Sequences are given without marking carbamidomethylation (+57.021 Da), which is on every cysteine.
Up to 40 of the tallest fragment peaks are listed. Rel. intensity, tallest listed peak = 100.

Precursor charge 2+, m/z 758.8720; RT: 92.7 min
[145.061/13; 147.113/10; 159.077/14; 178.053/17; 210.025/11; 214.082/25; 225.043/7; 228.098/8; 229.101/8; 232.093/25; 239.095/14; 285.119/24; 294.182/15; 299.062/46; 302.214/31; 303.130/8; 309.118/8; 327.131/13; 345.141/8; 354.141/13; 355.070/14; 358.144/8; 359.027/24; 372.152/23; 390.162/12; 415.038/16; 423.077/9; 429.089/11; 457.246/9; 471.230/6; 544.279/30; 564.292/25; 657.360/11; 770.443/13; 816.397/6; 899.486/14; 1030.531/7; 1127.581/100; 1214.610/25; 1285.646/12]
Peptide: SGSASPMELLSYFK (0.99)
Formula: C68H105N15O22S; Theoretical neutral mass: 1515.7279 Da; Error: +1.0 ppm; Bond coverage: 12 of 13; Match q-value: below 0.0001; Taxon: Homo sapiens; Measured neutral mass: 1515.729 Da; Order not shown by the fragments: S1-G2
Fragment annotation:
  145.061 b2
  147.113 y1
  159.077 int SA
  214.082 b3-H2O
  229.101 int PM
  232.093 b3
  285.119 b4-H2O
  294.182 y2
  303.130 b4
  358.144 int PME
  372.152 b5-H2O
  390.162 b5
  457.246 y3
  471.230 int PMEL
  544.279 y4
  564.292 y9 2+
  657.360 y5
  770.443 y6
  899.486 y7
  1030.531 y8
  1127.581 y9
  1214.610 y10
  1285.646 y11

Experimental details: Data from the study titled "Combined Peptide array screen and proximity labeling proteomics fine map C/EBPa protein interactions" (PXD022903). Origin (species): Homo sapiens. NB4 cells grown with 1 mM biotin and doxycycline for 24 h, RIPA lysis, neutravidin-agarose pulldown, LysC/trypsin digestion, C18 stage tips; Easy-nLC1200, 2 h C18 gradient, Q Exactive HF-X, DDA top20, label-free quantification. The sample: strain: NB4; material: cells; extract: neutravidin pulldown of biotinylated proteins; method: BioID, label-free DDA, Q Exactive HF-X. Peptides were generated by digestion with trypsin. For these spectra the fragmentation method was HCD.